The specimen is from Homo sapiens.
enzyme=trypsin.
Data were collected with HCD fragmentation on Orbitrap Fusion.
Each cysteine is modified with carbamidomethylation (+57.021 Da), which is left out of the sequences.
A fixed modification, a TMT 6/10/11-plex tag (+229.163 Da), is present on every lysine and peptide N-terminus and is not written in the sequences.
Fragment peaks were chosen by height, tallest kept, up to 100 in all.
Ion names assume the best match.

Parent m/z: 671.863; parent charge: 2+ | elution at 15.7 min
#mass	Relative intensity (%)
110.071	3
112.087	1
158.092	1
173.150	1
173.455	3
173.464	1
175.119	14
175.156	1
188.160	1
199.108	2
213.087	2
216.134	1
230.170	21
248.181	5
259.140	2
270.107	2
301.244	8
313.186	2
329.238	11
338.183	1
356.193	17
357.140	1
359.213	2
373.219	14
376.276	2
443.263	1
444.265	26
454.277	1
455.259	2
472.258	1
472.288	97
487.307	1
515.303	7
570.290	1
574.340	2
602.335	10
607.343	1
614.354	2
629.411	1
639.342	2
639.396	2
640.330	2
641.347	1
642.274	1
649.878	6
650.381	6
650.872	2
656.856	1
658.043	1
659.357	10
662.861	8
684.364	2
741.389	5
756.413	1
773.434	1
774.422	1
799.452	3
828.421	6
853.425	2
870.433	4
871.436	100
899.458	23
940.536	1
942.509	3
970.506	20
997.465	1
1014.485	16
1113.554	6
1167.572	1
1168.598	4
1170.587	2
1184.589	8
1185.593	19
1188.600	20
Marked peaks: 175.119 = y1, 373.219 = y3, 472.288 = y4, 684.364 = y6, 741.389 = y7, 828.421 = y8, 899.458 = y9, 1014.485 = y10, 329.238 = b1, 444.265 = b2, 515.303 = b3, 602.335 = b4, 659.357 = b5, 756.413 = b6, 871.436 = b7, 970.506 = b8, 1168.598 = b10, 158.092 = y1-NH3, 259.140 = y2-NH3, 356.193 = y3-NH3, 454.277 = y4-H2O, 455.259 = y4-NH3, 570.290 = y5-NH3, 997.465 = y10-NH3, 641.347 = b5-H2O, 853.425 = b7-H2O, 301.244 = a1, 487.307 = a3, 574.340 = a4, 942.509 = a8, 662.861 = precursor-H2O++, 199.108 = int PT, 213.087 = int PD, 270.107 = int GPD, 357.140 = int SGPD, 112.087 = imm(R-NH3), 230.170 = cleaved tag
Assignment: VDASGPDVPTR
Posterior probability: 0.99
Elemental formula: C54[13C]4H96N15[15N]O20
Calculated mass: 1341.7091 Da
Cleavages seen: 9 of 10
Taxon: Homo sapiens
Observed mass: 1341.711 Da
Residues the ladder does not order: P9-T10